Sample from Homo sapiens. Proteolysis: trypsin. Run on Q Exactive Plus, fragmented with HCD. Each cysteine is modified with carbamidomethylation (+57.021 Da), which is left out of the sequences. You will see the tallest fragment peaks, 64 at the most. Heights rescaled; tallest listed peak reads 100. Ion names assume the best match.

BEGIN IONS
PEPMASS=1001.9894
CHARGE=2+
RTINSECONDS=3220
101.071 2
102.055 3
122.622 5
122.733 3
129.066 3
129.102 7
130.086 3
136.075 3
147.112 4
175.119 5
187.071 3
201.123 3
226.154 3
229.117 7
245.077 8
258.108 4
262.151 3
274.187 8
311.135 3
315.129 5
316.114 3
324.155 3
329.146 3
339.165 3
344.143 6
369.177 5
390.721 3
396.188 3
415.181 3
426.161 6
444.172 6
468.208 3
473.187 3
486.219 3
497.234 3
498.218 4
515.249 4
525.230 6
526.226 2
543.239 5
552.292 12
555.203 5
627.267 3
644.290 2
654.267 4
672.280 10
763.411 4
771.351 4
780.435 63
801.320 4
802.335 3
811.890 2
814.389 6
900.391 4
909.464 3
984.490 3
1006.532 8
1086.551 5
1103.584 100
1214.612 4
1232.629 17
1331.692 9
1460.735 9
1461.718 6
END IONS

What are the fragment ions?
1103.584: y11, 780.435: y8, 1232.629: y12, 552.292: y11^2, 672.280: b7, 1460.735: y14, 1331.692: y13, 245.077: internal-DE, 1006.532: y10, 229.117: internal-EV, 444.172: b5, 344.143: internal-DEV, 525.230: b6-H2O, 426.161: b5-H2O, 543.239: b6, 315.129: b4, 1086.551: y11-NH3, 175.119: y1, 900.391: b9, 654.267: b7-H2O, 763.411: y8-NH3, 515.249: a6, 771.351: b8, 1214.612: y12-H2O, 258.108: internal-AAD, 102.055: E immonium, 201.123: internal-EV-CO, 262.151: y2, 324.155: internal-EPP, 415.181: internal-ADEV, 187.071: internal-AD, 473.187: internal-DEVE, 129.066: b2, 316.114: internal-ADE, 644.290: a7, 101.071: a2

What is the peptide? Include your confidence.
1. GAADEVEVEPPEPPGPVASR (confidence 99%)

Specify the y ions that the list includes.
y1, y2, y8, y10, y11, y12, y13 and y14.